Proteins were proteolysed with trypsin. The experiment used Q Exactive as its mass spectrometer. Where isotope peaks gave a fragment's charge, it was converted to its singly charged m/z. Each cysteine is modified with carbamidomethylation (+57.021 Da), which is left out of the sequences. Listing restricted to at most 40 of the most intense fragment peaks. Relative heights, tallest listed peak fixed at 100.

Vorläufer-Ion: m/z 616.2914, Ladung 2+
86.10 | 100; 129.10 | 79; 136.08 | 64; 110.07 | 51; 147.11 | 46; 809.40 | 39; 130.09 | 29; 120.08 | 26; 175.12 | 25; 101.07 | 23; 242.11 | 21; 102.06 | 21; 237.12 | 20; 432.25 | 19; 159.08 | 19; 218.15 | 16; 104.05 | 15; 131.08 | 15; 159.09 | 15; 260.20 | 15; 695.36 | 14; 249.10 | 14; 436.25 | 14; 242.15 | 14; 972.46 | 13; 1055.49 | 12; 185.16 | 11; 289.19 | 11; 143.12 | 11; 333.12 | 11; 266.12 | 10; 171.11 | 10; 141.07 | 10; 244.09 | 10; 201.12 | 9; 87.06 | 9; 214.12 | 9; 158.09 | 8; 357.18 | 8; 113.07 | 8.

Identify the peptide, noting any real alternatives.
GTTYNMQFAAK - 0.99

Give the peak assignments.
87.06: Imm-N
101.07: Imm-Q
104.05: Imm-M
120.08: Imm-F
129.10: y(1)-H2O
130.09: y(1)-NH3
131.08: a(2)
136.08: Imm-Y
141.07: b(2)-H2O
147.11: y(1)
159.08: b(2)
201.12: y(2)-NH3
218.15: y(2)
242.11: b(3)-H2O
289.19: y(3)
436.25: y(4)
695.36: y(6)
809.40: y(7)
972.46: y(8)
1055.49: y(9)-H2O